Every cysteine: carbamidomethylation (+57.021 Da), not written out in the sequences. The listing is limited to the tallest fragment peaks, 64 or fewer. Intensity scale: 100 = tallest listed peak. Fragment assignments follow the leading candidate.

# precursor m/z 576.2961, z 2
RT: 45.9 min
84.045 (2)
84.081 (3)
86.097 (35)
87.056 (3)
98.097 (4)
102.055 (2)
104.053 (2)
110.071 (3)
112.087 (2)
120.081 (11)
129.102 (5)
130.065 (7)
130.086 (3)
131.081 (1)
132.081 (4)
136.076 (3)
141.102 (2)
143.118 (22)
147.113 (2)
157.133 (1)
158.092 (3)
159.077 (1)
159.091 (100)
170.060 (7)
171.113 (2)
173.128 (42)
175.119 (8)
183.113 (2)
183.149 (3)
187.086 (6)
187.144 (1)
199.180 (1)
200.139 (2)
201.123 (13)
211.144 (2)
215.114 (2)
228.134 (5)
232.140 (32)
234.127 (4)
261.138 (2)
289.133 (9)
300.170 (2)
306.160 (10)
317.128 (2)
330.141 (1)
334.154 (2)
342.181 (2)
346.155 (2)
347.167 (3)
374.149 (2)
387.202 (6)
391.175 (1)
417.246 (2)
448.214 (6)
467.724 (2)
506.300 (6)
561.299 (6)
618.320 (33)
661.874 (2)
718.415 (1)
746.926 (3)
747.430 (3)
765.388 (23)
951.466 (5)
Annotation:
175.12	y1 +R
232.14	y2 +G
347.17	y3 +D
448.21	y4 +T
561.30	y5 +L
618.32	y6 +G
765.39	y7 +F
951.47	y8 +W
201.12	b2 +SL
387.20	b3 +W
158.09	y1-NH3
215.11	y2-NH3
330.14	y3-NH3
467.72	y8-NH3^2+
183.11	b2-H2O
173.13	a2
143.12	int GL-CO
171.11	int GL
300.17	int LW
306.16	int WF-CO
334.15	int WF
391.18	int WFG
86.10	immonium L/I
112.09	immonium R-NH3
120.08	immonium F
159.09	immonium W
Candidates, best first:
  SLWFGLTDGR (confidence 99%)
PTMs: none
Precursor mass error: +0.5 ppm
Share of listed intensity explained: 76%
Bond coverage: 8 of 9
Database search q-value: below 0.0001
Organism: Aliivibrio salmonicida
Measured neutral mass: 1150.578 Da
Order taken from the database: S1-L2

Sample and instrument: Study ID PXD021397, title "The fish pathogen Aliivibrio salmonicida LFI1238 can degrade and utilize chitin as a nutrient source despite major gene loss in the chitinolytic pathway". The biological source of the sample is Aliivibrio salmonicida LFI1238. Conditions of this sample: strain: LFI1238; medium: minimal medium with 1% beta-chitin as sole carbon source; time: mid-exponential phase. The enzyme used for digestion was trypsin. Fragmentation by HCD; spectra measured on Q Exactive.